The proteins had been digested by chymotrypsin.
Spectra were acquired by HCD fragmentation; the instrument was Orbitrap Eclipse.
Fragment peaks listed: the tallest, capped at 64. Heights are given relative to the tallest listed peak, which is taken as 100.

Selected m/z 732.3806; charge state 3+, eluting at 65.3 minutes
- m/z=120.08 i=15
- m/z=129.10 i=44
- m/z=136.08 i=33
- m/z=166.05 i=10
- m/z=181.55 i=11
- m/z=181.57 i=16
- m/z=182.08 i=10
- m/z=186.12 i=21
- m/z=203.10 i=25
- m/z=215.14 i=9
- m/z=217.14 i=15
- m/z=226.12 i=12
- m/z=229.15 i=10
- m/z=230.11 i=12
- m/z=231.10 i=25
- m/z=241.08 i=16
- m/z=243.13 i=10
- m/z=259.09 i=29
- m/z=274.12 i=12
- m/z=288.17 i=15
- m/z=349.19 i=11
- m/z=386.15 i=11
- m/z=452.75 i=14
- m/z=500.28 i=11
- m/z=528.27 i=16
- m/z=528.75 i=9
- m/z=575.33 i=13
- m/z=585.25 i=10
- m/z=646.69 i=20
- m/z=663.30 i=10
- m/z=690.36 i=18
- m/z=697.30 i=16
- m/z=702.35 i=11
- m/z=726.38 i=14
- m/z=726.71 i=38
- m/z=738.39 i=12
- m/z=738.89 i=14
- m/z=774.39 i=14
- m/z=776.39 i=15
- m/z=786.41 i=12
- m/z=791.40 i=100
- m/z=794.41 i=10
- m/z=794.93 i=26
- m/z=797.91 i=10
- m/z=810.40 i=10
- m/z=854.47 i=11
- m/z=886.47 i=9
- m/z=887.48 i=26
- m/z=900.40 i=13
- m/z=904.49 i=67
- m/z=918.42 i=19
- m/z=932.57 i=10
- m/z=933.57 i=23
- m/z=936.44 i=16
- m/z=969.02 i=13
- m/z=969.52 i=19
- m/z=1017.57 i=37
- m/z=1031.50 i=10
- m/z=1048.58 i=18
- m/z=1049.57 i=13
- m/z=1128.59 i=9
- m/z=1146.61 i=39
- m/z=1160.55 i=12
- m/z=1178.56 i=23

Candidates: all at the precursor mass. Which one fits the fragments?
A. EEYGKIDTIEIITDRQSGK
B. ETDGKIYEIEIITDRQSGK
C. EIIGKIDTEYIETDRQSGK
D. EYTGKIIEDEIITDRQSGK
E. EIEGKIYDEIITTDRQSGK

Final answer: A, EEYGKIDTIEIITDRQSGK.

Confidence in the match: 0.99
Assignments: 791.40 is y7 | 904.49 is y8 | 129.10 is y1-H2O | 1146.61 is y10 | 726.71 is precursor-NH3+++ | 1017.57 is y9 | 136.08 is imm(Y) | 259.09 is b2 | 794.93 is y14++ | 887.48 is y16++ | 231.10 is a2 | 1178.56 is b10 | 186.12 is y2-H2O | 918.42 is b8-H2O | 969.52 is y17++ isotope | 690.36 is y6 | 936.44 is b8 | 241.08 is b2-H2O | 288.17 is y5++ | 738.89 is y13++ isotope | 774.39 is y7-NH3 | 452.75 is y8++ | 726.38 is precursor-H2O+++ | 575.33 is y5 | 969.02 is y17++ | 1160.55 is b10-H2O | 738.39 is y13++ | 786.41 is y14-NH3++ | 702.35 is b6-H2O | 349.19 is int YGK | 500.28 is y9-H2O++ | 243.13 is int IE | 1031.50 is b9-H2O | 215.14 is int TI | 1128.59 is y10-H2O | 886.47 is y8-H2O